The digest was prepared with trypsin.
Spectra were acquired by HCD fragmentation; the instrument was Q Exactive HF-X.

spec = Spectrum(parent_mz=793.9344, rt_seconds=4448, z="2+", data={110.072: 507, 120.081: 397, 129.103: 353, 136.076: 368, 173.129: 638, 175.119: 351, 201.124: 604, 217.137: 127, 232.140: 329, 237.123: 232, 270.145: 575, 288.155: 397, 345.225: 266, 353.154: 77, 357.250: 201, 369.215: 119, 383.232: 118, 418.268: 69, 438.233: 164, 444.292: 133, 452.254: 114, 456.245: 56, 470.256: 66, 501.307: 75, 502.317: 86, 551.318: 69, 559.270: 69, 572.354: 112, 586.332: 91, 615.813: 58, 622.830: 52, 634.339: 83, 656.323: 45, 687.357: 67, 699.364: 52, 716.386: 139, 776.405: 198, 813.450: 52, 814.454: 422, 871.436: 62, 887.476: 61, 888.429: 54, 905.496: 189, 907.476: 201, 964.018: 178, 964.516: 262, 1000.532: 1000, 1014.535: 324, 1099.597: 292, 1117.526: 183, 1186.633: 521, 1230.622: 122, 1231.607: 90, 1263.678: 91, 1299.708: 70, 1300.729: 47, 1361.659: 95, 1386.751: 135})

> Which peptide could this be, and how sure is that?
1. SLSLSVWNQQVLGR (0.99)

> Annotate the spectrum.
175.119 = y1 | 232.140 = y2 | 345.225 = y3 | 444.292 = y4 | 572.354 = y5 | 814.454 = y7 | 1000.532 = y8 | 1099.597 = y9 | 1186.633 = y10 | 1299.708 = y11 | 1386.751 = y12 | 201.124 = b2 | 288.155 = b3 | 270.145 = b3-H2O | 383.232 = b4-H2O | 470.256 = b5-H2O | 173.129 = a2

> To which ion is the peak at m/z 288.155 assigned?
m/z 288.155 = b3; the first 3 residues (SLS), charge 1+.